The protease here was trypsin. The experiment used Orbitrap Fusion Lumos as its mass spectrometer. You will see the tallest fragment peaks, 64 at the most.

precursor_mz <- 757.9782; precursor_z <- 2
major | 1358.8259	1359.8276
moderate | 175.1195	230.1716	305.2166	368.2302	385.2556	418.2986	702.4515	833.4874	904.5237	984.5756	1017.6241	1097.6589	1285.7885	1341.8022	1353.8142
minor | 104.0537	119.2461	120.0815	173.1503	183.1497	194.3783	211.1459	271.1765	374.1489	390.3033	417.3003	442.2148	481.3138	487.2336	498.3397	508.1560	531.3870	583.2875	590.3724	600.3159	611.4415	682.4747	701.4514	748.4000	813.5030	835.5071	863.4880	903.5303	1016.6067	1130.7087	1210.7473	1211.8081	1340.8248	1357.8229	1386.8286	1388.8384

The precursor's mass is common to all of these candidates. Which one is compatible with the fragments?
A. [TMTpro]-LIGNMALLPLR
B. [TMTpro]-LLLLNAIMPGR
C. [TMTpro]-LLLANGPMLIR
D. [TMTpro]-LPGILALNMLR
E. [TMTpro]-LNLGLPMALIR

(A)
b and y ions that find a matching peak: 14 for A, 6 for B, 6 for C, 4 for D and 6 for E.

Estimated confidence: 0.99
Fragment ions: {"immonium M": 104.0537, "y1": 175.1195, "y2-NH3": 271.1765, "whole tag": 305.2166, "y3-NH3": 368.2302, "internal GNMA": 374.1489, "y3": 385.2556, "a1": 390.3033, "b1": 418.2986, "y4-NH3": 481.3138, "y4": 498.3397, "b2": 531.3870, "b4": 702.4515, "y7": 813.5030, "b5": 833.4874, "b6": 904.5237, "y9": 984.5756, "b7": 1017.6241, "y10": 1097.6589, "b8": 1130.7087, "b10": 1340.8248}